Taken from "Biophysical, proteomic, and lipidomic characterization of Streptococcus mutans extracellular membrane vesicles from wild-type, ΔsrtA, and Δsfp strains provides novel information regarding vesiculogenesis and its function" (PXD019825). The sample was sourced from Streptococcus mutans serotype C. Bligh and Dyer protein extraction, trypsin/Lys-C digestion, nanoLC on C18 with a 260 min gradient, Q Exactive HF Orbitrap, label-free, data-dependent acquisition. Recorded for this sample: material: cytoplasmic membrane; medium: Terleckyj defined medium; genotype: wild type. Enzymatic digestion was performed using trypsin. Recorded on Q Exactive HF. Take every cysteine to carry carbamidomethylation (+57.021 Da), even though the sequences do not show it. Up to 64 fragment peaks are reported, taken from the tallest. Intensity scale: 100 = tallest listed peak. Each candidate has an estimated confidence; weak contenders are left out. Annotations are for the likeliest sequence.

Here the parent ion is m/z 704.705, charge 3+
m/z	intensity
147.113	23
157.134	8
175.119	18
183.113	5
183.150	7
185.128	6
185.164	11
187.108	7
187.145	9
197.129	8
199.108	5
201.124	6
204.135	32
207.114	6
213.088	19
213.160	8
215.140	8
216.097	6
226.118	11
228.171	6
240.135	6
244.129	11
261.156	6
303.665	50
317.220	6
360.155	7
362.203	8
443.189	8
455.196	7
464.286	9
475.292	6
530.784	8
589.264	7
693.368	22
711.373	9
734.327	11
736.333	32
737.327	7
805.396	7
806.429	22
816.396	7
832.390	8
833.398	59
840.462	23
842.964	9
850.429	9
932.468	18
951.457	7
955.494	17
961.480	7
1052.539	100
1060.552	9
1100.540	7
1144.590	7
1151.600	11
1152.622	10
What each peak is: 147.113 y(1); 187.108 y(2)-NH3; 197.129 int VP; 204.135 y(2); 213.088 int PD; 216.097 int SQ; 226.118 b(2)-H2O; 228.171 int VK; 244.129 b(2); 317.220 y(3); 360.155 int PDF; 464.286 y(4); 530.784 b(10)^2; 589.264 int PDFTQ; 734.327 b(7); 736.333 int PDFTQF; 816.396 b(15)-NH3^2; 833.398 b(8); 840.462 y(7); 955.494 y(8); 961.480 b(9); 1052.539 y(9); 1060.552 b(10); 1151.600 y(10)
Rank 1: KDSTSSQVKVPDFTQFIGK 0.99
Theoretical neutral mass: 2111.0899 Da | Backbone bonds with an ion: 11 of 18 | Precursor neutral mass: 2111.093 Da